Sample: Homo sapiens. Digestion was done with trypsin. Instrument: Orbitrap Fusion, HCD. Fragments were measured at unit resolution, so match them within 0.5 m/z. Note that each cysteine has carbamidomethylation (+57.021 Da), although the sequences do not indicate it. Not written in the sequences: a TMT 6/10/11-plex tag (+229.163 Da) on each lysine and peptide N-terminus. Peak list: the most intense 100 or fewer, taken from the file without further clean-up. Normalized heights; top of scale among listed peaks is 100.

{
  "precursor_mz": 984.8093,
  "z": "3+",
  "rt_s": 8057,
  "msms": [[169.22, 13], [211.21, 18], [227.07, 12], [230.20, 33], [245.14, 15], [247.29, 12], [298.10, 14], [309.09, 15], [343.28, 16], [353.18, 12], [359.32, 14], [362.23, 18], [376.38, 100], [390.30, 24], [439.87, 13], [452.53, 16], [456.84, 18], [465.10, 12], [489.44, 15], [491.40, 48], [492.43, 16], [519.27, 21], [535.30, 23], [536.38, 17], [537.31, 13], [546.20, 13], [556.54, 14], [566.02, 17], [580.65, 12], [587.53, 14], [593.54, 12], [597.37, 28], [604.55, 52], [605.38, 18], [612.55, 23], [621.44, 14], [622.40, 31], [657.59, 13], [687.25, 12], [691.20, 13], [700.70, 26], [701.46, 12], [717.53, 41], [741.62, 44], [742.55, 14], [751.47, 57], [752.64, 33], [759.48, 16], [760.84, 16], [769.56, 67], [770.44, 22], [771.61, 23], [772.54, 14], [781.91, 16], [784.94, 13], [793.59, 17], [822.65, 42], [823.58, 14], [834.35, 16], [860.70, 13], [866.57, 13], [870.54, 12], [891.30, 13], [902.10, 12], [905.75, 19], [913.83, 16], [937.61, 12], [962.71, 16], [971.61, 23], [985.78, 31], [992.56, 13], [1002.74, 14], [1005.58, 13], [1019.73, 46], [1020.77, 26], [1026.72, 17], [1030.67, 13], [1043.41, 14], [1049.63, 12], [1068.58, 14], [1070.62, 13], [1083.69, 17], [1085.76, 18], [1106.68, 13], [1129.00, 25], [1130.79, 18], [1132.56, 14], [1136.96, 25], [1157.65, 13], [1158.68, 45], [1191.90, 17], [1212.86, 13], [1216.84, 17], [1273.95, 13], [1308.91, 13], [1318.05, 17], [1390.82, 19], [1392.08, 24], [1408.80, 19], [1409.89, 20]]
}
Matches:
- DW[Trp->Kynurenin]SFPYEYSYGLQGGM[Oxidation]AFLDK (strong)
Chemical formula: C132[13C]8H196N26[15N]2O40S
Theoretical neutral mass: 2951.4093 Da
Mass error: -1.1 ppm
Bonds covered: 15 of 20
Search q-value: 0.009
Protein: Atlastin-3 (ATL3, Q6DD88)
What each peak is: y1-NH3 359.32 | y1 376.38 | y2 491.40 | y2 M+1 492.43 | b2 535.30 | y3 604.55 | y3 M+1 605.38 | b3 622.40 | y4 751.47 | y4 M+1 752.64 | b4 769.56 | b4 M+1 770.44 | y5 822.65 | y5 M+1 823.58 | b5 866.57 | y15++ 962.71 | b15++ 992.56 | y7 1026.72 | y8 1083.69 | b7 1158.68 | b9 1408.80 | b9 M+1 1409.89